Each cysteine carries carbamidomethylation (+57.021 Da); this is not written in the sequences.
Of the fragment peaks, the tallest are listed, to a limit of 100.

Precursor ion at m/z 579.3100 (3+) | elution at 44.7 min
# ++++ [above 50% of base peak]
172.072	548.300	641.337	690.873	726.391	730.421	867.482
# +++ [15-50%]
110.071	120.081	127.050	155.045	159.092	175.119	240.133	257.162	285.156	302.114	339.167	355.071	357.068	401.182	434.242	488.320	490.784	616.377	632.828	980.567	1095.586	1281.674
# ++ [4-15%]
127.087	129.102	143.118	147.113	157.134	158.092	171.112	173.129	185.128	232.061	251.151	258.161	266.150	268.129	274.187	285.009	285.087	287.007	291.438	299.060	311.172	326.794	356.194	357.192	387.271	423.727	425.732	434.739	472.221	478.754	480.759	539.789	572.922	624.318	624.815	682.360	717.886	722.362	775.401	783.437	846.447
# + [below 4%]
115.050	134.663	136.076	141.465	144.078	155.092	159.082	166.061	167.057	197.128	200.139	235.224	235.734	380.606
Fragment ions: 110.071 (immonium H); 143.118 (int(AV-CO)); 144.078 (a2); 155.045 (b2-NH3); 157.134 (int(IA-CO)); 158.092 (y1-NH3); 159.092 (immonium W); 171.112 (int(AV)); 172.072 (b2); 175.119 (y1); 185.128 (int(IA)); 251.151 (int(LH)); 257.162 (a3); 268.129 (b3-NH3); 274.187 (y2); 285.156 (b3); 302.114 (int(WD)); 339.167 (b4-NH3); 356.194 (b4); 357.192 (int(AVW)); 387.271 (y3); 401.182 (int(VWD)); 425.732 (y7-NH3++); 434.242 (y7++); 472.221 (int(AVWD)); 488.320 (y4); 490.784 (y8++); 539.789 (y9-NH3++); 548.300 (y9++); 616.377 (y5); 624.318 (b6-NH3); 624.815 (b11++); 632.828 (y10-NH3++); 641.337 (b6); 682.360 (y11-NH3++); 690.873 (y11++); 717.886 (y12-NH3++); 726.391 (y12++); 730.421 (y6); 867.482 (y7); 980.567 (y8); 1095.586 (y9); 1281.674 (y10)
Hits:
- GNIAVWDLHNQTLVR - fairly confident, 90%
Calculated monoisotopic mass: 1734.9166 Da | Precursor error: -4.8 ppm | Bond coverage: 13 of 14 | Order not shown by the fragments: G1-N2

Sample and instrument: Species: Homo sapiens. MS/MS fragmentation: HCD.